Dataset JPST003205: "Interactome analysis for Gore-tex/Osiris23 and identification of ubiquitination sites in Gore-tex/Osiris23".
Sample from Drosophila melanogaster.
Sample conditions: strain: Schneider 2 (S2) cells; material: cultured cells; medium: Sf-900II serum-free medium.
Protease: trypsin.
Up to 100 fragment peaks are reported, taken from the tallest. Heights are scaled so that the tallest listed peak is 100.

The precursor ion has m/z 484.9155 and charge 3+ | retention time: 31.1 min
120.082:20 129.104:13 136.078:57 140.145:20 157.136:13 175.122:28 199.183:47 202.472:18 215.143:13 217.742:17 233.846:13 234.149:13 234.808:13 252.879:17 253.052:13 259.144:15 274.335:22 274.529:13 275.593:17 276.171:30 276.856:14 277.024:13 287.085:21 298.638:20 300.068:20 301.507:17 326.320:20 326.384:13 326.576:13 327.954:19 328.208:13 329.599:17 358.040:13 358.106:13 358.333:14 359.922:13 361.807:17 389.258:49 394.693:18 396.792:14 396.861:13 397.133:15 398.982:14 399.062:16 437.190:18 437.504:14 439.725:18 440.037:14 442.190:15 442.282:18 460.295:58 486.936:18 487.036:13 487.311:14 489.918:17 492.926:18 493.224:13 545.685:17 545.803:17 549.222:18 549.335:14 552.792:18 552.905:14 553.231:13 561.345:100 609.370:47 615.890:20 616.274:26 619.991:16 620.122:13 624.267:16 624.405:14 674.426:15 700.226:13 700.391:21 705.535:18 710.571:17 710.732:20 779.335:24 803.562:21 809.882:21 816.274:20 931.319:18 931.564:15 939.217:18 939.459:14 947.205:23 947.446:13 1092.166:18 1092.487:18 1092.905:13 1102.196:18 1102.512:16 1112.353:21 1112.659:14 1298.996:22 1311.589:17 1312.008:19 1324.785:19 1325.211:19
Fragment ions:
136.078	imm. Y
175.122	y1
259.144	y2-NH3
276.171	y2
389.258	y3
442.282	y4-H2O
460.295	y4
561.345	y5
616.274	b5
674.426	y6
779.335	b6
Peptide call: DNKEEYLTALTR (99%)
Modifications: none | Mass error: -0.7 ppm | Intensity explained: 22% | Bond coverage: 7 of 11 | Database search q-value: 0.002 | Observed mass: 1451.725 Da